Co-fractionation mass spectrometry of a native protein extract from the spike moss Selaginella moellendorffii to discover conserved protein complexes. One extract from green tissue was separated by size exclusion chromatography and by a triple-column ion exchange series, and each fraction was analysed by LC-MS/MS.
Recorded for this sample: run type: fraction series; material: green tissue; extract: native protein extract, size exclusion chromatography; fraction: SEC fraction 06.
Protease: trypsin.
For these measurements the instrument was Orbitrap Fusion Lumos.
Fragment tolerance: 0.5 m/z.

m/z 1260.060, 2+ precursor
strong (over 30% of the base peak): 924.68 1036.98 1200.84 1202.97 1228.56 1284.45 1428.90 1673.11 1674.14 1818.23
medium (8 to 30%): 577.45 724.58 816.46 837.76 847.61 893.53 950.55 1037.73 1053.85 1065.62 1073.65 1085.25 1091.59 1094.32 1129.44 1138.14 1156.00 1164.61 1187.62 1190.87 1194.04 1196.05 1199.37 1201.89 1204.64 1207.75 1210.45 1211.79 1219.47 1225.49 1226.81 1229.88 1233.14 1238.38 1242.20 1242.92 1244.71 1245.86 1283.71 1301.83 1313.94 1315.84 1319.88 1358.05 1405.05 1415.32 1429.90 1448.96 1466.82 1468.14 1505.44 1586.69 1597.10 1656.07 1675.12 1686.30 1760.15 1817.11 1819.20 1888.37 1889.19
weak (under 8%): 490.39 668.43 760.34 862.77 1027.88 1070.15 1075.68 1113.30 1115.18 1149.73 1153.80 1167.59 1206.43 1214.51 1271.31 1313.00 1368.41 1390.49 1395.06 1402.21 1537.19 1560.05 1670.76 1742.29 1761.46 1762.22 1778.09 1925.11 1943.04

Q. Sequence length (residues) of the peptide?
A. Its length is 26 residues.

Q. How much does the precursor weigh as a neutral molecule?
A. 2518.105 Da, found by subtracting 1.00728 from the m/z and multiplying the difference by 2.

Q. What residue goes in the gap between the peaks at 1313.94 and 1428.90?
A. A gap of 114.96 fits aspartate (D), residue mass 115.03.

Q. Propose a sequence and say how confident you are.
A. EGM(ox)GGPSAGSPFDIFESLFSGGGGSR (secure, 99%)

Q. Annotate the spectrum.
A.
490.39 y6
577.45 y7
724.58 y8
837.76 y9
847.61 b10
924.68 y10
1027.88 y21-18^2
1036.98 y21^2
1053.85 y11
1073.65 b12-18
1091.59 b12
1200.84 y12
1201.89 y12 isotope
1301.83 b14-18
1313.94 y13
1319.88 b14
1428.90 y14
1429.90 y14 isotope
1466.82 b15
1673.11 y16
1674.14 y16 isotope
1760.15 y17
1778.09 b18-18
1817.11 y18
1925.11 b19-18
1943.04 b19

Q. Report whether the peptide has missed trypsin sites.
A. None were missed.

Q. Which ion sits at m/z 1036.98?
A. At m/z 1036.98: y21^2, corresponding to the last 21 residues (PSAGSPFDIFESLFSGGGGSR), charge 2+.

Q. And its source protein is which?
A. DnaJ-like protein (SELMODRAFT_149573, D8RCY9), residues 80 to 105.

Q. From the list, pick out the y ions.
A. y6, y7, y8, y9, y10, y11, y12, y13, y14, y16, y17, y18 and y21.